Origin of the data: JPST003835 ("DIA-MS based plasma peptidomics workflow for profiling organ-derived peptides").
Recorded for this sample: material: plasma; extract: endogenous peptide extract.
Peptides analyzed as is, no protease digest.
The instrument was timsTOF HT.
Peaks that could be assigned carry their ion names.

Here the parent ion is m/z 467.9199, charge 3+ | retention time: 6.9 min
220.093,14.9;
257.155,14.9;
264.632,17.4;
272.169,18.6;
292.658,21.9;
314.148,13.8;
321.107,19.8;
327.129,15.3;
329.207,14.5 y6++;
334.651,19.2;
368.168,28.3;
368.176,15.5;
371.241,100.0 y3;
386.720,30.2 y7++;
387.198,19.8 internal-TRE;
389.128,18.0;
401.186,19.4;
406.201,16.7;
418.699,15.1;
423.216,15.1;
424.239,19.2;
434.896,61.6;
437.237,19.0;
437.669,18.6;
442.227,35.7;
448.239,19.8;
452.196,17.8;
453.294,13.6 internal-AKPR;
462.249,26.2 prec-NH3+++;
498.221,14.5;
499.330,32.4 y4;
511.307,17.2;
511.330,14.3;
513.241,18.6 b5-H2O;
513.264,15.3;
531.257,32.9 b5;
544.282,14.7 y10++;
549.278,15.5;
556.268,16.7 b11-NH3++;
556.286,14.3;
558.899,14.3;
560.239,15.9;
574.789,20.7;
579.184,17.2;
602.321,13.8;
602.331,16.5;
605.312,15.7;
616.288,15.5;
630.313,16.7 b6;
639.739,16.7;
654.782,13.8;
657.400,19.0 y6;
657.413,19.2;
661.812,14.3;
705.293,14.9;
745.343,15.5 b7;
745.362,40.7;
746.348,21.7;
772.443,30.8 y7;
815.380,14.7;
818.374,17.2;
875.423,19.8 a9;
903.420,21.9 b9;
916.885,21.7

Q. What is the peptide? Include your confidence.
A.
1. GTRESVDSAKPRV | 99%

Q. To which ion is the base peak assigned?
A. m/z 371.241 corresponds to y3, i.e. the last 3 residues (PRV), charge 1+.

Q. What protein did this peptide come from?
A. Vasopressin-neurophysin 2-copeptin (Avp, P35455), residues 155 to 167.

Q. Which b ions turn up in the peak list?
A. b5, b6, b7 and b9.

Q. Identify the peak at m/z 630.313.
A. mz=630.313; ion=b6; description=the first 6 residues (GTRESV), charge 1+